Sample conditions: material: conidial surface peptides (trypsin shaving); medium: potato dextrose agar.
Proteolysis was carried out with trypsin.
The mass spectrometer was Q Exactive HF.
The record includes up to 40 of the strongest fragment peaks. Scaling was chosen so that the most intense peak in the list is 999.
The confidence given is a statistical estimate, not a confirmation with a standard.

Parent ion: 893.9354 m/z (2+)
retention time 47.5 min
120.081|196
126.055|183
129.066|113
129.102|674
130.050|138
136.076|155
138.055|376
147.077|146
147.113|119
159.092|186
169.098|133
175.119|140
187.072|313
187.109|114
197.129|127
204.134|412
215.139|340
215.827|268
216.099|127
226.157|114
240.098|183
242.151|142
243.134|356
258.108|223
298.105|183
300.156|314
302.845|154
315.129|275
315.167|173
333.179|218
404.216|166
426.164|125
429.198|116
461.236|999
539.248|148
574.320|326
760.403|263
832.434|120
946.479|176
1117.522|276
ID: IEGEQLGNGEWIGAEGK, 0.99
Share of listed intensity explained: 71%
Source protein: Griffithsin (ALT_9047, A0AAN4PT51)
Residues: 119-135
Order taken from the database: I1-E2, Q5-L6, G7-N8, G9-E10
Fragment matches: int GA 129.07, y1-18 129.10, y1 147.11, immonium W 159.09, int EG 187.07, y2-17 187.11, y2 204.13, a2 215.14, int EQ-18 240.10, int QL 242.15, b2 243.13, int EQ 258.11, b3 300.16, int GEQ 315.13, y3-18 315.17, y3 333.18, y4 404.22, b4 429.20, y5 461.24, b5-18 539.25, y6 574.32, y7 760.40, y9 946.48, y11 1117.52